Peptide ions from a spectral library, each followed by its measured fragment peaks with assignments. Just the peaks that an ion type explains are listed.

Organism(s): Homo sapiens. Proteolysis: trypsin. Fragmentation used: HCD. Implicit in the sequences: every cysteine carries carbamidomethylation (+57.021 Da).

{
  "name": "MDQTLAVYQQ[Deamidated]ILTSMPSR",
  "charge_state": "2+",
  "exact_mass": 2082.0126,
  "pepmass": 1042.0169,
  "mz_array": [167.0812, 175.1189, 185.0907, 187.1441, 212.1022, 215.1387, 230.1134, 244.0942, 247.0715, 286.1734, 292.1274, 327.1279, 345.1401, 359.2035, 375.1311, 421.1731, 458.1683, 476.1776, 490.2439, 561.2671, 571.2537, 577.2741, 589.2595, 642.2817, 660.2988, 678.3240, 742.3387, 759.3629, 791.4069, 904.4932, 1033.5264, 1144.5850, 1161.6023, 1324.6514, 1423.7347, 1494.7617, 1607.8383, 1608.8447, 1708.8647],
  "intensity_array": [36, 44, 33, 34, 117, 119, 46, 36, 33, 43, 32, 137, 52, 473, 195, 32, 167, 120, 205, 48, 74, 282, 50, 49, 66, 393, 37, 119, 297, 210, 204, 50, 340, 999, 469, 782, 151, 170, 63],
  "label": ["internal PS-H2O", "y1", "internal PS", "internal TL-CO", "internal QT-H2O", "internal TL", "internal QT", "internal DQ", "b2", "internal TLA", "internal YQ", "internal DQT-H2O", "internal DQT", "y3", "b3", "internal YQQ[Deamidated]", "b4-H2O", "b4", "y4", "a5", "b5-H2O", "y5", "b5", "b6-H2O", "b6", "y6", "b7-NH3", "b7", "y7", "y8", "y9", "y10-NH3", "y10", "y11", "y12", "y13", "y14", "y14 isotope", "y15"]
}
Chance of being right: 98%

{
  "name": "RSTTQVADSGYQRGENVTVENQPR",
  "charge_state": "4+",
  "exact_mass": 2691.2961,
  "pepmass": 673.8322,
  "mz_array": [201.1240, 229.1176, 255.1463, 272.1715, 278.6458, 287.6518, 337.1862, 372.7071, 446.2378, 514.2716, 574.2924, 643.3165, 742.3843, 744.4017, 818.8964, 819.3911, 843.4328, 845.4240, 859.4276, 873.9319, 875.9034, 876.4083, 917.4467, 917.9440, 925.4587, 966.9528, 967.4617, 974.9570, 1003.4911, 1010.4644],
  "intensity_array": [99, 40, 62, 175, 54, 90, 60, 45, 100, 388, 999, 729, 646, 248, 59, 106, 755, 183, 272, 299, 313, 394, 227, 350, 83, 94, 229, 496, 59, 150],
  "label": ["internal VT", "internal VE", "y2-NH3", "y2", "b5-H2O++", "b5++", "b6++", "b7++", "b4", "y4", "b5", "y5", "y6", "b7", "b15++", "b15++ isotope", "y7", "y14++", "b8", "y15++", "b16++", "b16++ isotope", "y16++", "y16++ isotope", "b17++", "b18-H2O++", "b18-NH3++", "y17++", "b10", "y18++"]
}
Chance of being right: 99%